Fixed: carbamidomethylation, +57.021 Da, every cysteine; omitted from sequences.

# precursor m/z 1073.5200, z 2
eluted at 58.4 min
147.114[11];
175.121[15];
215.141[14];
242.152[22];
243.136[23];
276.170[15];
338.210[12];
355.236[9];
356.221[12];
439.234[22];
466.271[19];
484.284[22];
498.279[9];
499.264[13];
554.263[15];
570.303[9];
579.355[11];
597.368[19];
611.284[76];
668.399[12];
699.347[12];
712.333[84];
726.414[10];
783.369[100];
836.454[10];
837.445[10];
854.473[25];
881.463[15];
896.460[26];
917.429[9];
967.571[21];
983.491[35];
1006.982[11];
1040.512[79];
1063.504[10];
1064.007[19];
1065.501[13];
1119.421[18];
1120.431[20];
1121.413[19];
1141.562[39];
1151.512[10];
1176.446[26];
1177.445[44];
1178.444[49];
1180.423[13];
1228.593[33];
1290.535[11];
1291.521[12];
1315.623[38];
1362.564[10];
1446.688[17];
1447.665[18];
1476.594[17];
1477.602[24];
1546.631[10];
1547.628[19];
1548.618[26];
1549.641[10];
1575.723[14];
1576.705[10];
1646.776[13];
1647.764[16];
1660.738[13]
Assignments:
m/z 175.121: y1
m/z 276.170: y2
m/z 439.234: y3
m/z 554.263: y4
m/z 611.284: y5
m/z 712.333: y6
m/z 783.369: y7
m/z 896.460: y8
m/z 983.491: y9
m/z 1040.512: y10
m/z 1141.562: y11
m/z 1228.593: y12
m/z 1315.623: y13
m/z 1575.723: y15
Proposed sequence: CLLIAEMSSTGSLATGDYTR, firm
Chemical formula: C89H148N24O33S2
Cleavages seen: 14 of 19
Source protein: Uridine 5'-monophosphate synthase (UMPS, P11172)
Protein's organism: Homo sapiens
Precursor neutral mass: 2145.025 Da

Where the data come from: In terms of species, the sample is from Homo sapiens. The data were collected using HCD fragmentation.